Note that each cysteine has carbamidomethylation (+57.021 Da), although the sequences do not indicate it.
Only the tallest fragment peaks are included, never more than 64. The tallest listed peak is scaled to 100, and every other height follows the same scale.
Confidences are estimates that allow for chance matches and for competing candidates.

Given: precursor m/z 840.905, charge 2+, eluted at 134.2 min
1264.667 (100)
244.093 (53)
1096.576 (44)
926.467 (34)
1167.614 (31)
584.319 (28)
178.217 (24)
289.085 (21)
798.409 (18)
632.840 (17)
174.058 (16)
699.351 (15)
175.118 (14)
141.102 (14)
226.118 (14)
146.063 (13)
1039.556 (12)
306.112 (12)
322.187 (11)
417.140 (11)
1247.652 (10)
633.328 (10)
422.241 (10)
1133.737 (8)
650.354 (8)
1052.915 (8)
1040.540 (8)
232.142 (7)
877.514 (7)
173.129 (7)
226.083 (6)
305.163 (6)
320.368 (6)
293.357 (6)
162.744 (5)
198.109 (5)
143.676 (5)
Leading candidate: [Acetyl]-MDQPAGLQVDYVFR, probability 99%
Mods: acetylation on the N-terminus
Calculated mass: 1679.7977 Da
Matched intensity: 75%
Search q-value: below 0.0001
Organism: Homo sapiens
Observed mass: 1679.795 Da
Interpreted peaks:
1264.667 (100) (y11+)
244.093 (53) (internal-DQ)
1096.576 (44) (y9+)
926.467 (34) (y7+)
1167.614 (31) (y10+)
584.319 (28) (y4+)
178.217 (24) (none)
289.085 (21) (b2+)
798.409 (18) (y6+)
632.840 (17) (y11++)
174.058 (16) (b1+)
699.351 (15) (y5+)
175.118 (14) (y1+)
141.102 (14) (none)
226.118 (14) (internal-QP)
146.063 (13) (a1+)
1039.556 (12) (y8+)
306.112 (12) (none)
322.187 (11) (y2+)
417.140 (11) (b3+)
1247.652 (10) (y11-NH3+)
633.328 (10) (none)
422.241 (10) (none)
1133.737 (8) (none)
650.354 (8) (none)
1052.915 (8) (none)
1040.540 (8) (none)
232.142 (7) (none)
877.514 (7) (none)
173.129 (7) (none)
226.083 (6) (none)
305.163 (6) (y2-NH3+)
320.368 (6) (none)
293.357 (6) (none)
162.744 (5) (none)
198.109 (5) (none)
143.676 (5) (none)

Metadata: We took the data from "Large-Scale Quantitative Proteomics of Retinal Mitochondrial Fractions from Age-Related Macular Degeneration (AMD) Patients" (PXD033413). Derived from Homo sapiens. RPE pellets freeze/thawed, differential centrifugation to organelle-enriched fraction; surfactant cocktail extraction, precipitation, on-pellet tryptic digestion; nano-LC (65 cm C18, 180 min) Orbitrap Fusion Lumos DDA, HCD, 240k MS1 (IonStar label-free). Experimental condition: material: retinal pigment epithelium, organelle-enriched fraction; clinical group: early AMD (Minnesota Grading System stage 2). Peptides were produced with trypsin as the protease. For these measurements the instrument was Orbitrap Fusion Lumos.